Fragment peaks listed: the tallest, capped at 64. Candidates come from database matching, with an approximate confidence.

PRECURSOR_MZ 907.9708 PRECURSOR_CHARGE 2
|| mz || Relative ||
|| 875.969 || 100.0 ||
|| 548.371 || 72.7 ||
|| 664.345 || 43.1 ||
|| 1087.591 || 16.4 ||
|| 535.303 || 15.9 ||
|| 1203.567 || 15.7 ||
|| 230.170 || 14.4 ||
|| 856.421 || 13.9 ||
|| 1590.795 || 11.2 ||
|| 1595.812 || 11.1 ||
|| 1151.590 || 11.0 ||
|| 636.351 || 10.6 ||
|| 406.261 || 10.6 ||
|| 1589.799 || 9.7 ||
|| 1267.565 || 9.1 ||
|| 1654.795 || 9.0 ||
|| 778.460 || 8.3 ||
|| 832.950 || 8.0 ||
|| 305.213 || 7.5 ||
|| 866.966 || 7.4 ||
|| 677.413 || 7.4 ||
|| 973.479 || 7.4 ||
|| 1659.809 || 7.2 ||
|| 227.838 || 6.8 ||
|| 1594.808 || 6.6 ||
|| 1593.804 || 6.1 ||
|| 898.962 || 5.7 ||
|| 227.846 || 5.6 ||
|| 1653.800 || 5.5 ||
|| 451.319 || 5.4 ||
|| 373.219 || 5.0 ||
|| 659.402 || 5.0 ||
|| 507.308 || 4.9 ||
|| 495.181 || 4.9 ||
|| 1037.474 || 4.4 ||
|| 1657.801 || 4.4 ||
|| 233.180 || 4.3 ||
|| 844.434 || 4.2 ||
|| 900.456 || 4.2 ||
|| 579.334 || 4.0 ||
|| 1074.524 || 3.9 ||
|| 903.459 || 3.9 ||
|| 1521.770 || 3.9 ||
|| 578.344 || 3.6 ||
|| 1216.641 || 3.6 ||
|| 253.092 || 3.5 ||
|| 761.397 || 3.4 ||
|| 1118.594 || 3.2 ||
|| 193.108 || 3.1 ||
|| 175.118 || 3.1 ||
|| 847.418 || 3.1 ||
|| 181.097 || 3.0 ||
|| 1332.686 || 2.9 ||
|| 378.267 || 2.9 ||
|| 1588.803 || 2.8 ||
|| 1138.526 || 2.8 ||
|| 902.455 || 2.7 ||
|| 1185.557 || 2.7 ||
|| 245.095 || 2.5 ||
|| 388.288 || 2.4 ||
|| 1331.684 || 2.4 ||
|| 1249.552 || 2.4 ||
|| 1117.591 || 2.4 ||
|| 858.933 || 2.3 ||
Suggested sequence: [+304.2071]-TEEPM[+15.9949]ETEPK[+304.2071], high
Modifications: a TMTpro tag on the N-terminus, oxidation on M5 and a TMTpro tag on K10; Chemical formula: C65[13C]14H129N13[15N]4O28S; Bond coverage: 8 of 9; Taxon: Homo sapiens; Measured neutral mass: 1813.927 Da; Stretches of unproven order: M5-E6
Fragment annotation:
- intact tag, 305.213
- a1, 378.267
- b1, 406.261
- y1, 451.319
- a2, 507.308
- b2, 535.303
- y2, 548.371
- a3, 636.351
- y3-H2O, 659.402
- b3, 664.345
- y3, 677.413
- b4, 761.397
- y4, 778.460
- b5-CH4SO, 844.434
- precursor-CH4SO 2+, 875.969
- precursor-H2O 2+, 898.962
- b6-CH4SO, 973.479
- b6, 1037.474
- b7-CH4SO, 1074.524
- y7-CH4SO, 1087.591
- b7, 1138.526
- y7, 1151.590
- b8-CH4SO, 1203.567
- y8-CH4SO, 1216.641
- b8-H2O, 1249.552
- b8, 1267.565

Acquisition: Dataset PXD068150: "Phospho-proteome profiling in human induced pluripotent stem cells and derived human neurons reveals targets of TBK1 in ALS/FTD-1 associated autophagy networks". Biological source: Homo sapiens. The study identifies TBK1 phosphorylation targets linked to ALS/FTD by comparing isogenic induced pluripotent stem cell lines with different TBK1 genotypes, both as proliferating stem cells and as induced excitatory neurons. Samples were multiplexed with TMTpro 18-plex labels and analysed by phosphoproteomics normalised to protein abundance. Sample details: method: TMTpro 18-plex, Orbitrap HCD MS2. The proteins had been digested by trypsin. Acquired with HCD fragmentation.